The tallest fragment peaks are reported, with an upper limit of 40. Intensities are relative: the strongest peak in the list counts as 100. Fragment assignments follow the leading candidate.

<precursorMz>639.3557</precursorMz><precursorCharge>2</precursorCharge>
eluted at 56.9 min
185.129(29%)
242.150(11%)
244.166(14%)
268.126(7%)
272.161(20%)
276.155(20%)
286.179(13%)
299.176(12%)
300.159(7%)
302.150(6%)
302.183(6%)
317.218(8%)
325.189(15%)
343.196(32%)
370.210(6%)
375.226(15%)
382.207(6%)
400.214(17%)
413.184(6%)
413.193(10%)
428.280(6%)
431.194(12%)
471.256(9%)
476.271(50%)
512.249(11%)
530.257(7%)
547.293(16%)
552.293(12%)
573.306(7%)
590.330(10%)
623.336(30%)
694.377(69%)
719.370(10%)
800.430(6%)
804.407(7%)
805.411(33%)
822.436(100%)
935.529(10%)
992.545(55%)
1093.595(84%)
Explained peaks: 276.155 [y2 +EK], 375.226 [y3 +V], 476.271 [y4 +T], 623.336 [y5 +F], 694.377 [y6 +A], 822.436 [y7 +Q], 935.529 [y8 +I], 992.545 [y9 +G], 1093.595 [y10 +T], 547.293 [y10 2+], 185.129 [b2 +AI], 286.179 [b3 +T], 343.196 [b4 +G], 805.411 [y7-NH3], 325.189 [b4-H2O], 242.150 [internal IQ], 272.161 [internal ITG], 370.210 [internal GIQA]
Plausible peptides:
- AITGIQAFTVEK - 99%
Modifications: none; Molecular formula: C58H96N14O18; Monoisotopic mass: 1276.7027 Da; Mass error: -4.6 ppm; Bond coverage: 9 of 11; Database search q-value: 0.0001; Protein match: Glutaryl-CoA dehydrogenase, mitochondrial (Gcdh, A6IY64); Location: 436-447

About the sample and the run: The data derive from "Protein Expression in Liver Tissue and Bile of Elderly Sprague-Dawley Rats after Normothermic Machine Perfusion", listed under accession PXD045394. The biological source of the sample is Rattus norvegicus. The peptides come from proteins digested with trypsin. Data were collected on impact II.